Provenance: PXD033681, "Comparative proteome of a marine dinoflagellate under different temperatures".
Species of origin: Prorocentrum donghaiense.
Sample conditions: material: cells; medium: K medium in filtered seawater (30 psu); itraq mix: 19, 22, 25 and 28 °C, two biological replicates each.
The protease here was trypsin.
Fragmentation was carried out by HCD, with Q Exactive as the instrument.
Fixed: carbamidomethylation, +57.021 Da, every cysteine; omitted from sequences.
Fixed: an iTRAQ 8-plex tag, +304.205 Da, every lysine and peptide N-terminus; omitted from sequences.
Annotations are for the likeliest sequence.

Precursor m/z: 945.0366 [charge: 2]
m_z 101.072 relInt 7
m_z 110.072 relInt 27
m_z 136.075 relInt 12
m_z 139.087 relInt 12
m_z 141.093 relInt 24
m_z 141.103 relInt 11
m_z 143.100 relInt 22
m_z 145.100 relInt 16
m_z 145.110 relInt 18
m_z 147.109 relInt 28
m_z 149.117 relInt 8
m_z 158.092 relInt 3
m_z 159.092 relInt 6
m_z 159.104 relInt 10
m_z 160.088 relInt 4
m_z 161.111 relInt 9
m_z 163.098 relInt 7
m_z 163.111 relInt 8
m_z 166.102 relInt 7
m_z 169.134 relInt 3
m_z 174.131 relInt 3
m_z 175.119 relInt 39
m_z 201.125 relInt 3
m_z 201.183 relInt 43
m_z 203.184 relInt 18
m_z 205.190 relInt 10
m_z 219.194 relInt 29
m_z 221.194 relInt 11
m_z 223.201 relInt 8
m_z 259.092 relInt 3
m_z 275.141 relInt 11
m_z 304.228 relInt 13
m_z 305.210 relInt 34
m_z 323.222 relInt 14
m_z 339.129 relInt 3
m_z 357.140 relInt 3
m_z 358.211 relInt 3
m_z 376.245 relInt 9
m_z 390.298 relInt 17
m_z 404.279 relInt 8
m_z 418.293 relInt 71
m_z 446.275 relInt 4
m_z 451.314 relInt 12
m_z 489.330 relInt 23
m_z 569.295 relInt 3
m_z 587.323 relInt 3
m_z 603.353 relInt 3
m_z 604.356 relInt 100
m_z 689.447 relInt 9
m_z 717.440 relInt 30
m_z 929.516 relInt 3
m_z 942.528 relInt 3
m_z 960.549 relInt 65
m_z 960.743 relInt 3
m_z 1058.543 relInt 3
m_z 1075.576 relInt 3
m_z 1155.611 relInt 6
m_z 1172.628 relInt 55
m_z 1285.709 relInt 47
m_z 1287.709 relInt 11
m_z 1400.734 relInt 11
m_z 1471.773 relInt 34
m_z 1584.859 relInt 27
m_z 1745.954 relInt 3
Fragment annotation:
175.119: y1 +R
446.275: y4 +ASL
960.549: y10
1075.576: y11 +D
1400.734: y14 +DLP
1471.773: y15 +A
418.293: b1 +I
489.330: b2 +A
604.356: b3 +D
717.440: b4 +L
929.516: b6 +PD
1172.628: b9 +GSV
1285.709: b10 +I
158.092: y1-NH3
358.211: y3-NH3
587.323: y6-NH3
942.528: y10-H2O
1058.543: y11-NH3
1155.611: y12-NH3
390.298: a1
689.447: a4
357.140: internal PDGS
305.210: whole tag
Match: IADLPDGSVIGTASLR (confidence 99%)
Modifications: only the fixed ones; Elemental formula: C75[13C]7H141N22[15N]O27; Calculated mass: 1888.0572 Da; Precursor error: +0.7 ppm; Backbone bonds with an ion: 10 of 15; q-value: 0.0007; Order not shown by the fragments: G7-V9, G11-T12, A13-L15